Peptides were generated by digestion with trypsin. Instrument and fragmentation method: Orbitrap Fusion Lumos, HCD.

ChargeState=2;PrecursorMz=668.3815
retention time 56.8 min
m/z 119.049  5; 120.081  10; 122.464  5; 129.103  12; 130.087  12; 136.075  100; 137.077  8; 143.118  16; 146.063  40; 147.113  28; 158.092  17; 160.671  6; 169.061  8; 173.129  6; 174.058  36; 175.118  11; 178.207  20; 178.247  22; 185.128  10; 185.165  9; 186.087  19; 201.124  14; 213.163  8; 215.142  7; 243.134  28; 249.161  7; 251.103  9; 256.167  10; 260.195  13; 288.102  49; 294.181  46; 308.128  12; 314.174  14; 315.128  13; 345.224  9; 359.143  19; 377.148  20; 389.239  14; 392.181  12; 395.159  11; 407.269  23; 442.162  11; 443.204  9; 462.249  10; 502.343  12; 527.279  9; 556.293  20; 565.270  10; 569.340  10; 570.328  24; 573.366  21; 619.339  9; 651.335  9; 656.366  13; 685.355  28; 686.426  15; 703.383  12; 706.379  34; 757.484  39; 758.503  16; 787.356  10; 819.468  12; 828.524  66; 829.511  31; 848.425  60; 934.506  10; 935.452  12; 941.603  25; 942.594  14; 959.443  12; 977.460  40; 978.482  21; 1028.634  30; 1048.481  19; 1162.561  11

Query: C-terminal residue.
K, that is, lysine.

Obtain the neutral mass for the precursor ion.
It is 1334.748 Da, since (m/z − 1.00728) × 2 gives that value.

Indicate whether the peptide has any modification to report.
No reportable modification.

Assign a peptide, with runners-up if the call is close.
SGYSLAALALELK (confidence 99%)

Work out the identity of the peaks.
ion	m/z
y1-H2O	129.103
y1-NH3	130.087
immonium Y	136.075
y1	147.113
internal LAA	256.167
y2	260.195
b3	308.128
internal ALE	314.174
b4-H2O	377.148
y3	389.239
b4	395.159
y5	573.366
y7	757.484
y8	828.524
y9	941.603
y10	1028.634

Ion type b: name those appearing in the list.
b3 and b4.

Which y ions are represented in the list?
y1, y2, y3, y5, y7, y8, y9 and y10.